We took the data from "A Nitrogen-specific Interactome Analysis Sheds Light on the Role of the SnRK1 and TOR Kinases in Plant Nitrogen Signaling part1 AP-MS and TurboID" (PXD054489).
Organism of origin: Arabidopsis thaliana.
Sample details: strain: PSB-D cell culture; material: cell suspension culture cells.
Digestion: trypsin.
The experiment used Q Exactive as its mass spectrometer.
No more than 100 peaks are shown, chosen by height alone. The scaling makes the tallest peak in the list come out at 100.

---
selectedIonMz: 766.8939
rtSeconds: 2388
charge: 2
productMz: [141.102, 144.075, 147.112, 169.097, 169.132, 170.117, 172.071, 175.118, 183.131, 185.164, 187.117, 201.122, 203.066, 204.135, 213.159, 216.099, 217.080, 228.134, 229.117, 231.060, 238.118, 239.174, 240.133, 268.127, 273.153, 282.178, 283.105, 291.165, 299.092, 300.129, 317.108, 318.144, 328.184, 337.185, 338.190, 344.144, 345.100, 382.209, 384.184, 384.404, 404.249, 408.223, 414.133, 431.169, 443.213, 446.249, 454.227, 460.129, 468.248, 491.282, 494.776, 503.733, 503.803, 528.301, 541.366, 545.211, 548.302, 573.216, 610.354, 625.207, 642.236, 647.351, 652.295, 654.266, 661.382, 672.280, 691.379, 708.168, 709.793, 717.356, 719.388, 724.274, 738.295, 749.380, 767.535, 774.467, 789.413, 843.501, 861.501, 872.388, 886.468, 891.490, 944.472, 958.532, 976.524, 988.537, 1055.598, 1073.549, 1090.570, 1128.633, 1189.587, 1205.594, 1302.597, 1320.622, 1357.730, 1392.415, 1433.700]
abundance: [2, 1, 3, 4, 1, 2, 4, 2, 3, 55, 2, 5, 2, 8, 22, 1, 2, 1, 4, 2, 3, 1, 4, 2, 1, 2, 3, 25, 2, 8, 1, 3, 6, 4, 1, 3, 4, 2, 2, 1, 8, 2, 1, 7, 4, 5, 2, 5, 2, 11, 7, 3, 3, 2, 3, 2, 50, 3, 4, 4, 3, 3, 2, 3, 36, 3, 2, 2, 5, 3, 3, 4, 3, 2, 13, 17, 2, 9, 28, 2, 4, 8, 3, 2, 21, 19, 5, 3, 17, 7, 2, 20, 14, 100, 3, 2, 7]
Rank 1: VLDDNDSLLGSISGK (secure, 99%)
Modifications: none; Chemical formula: C64H109N17O26; Monoisotopic mass: 1531.7730 Da; Mass error: +0.2 ppm; Intensity explained: 68%; Cleavages seen: 14 of 14; Observed mass: 1531.773 Da; Residues whose order the peaks leave open: none
Assigned peaks: 147.112: y1; 204.135: y2; 291.165: y3; 404.249: y4; 491.282: y5; 548.302: y6; 661.382: y7; 774.467: y8; 861.501: y9; 976.524: y10; 1090.570: y11; 1205.594: y12; 1320.622: y13; 1433.700: y14; 717.356: y14^2+; 213.159: b2; 328.184: b3; 443.213: b4; 672.280: b6; 872.388: b8; 273.153: y3-H2O; 1073.549: y11-NH3; 652.295: y13-NH3^2+; 654.266: b6-H2O; 185.164: a2; 201.122: internal SL; 203.066: internal DS; 229.117: internal LD; 231.060: internal DD; 317.108: internal NDS; 344.144: internal LDD; 345.100: internal DDN; 460.129: internal DDND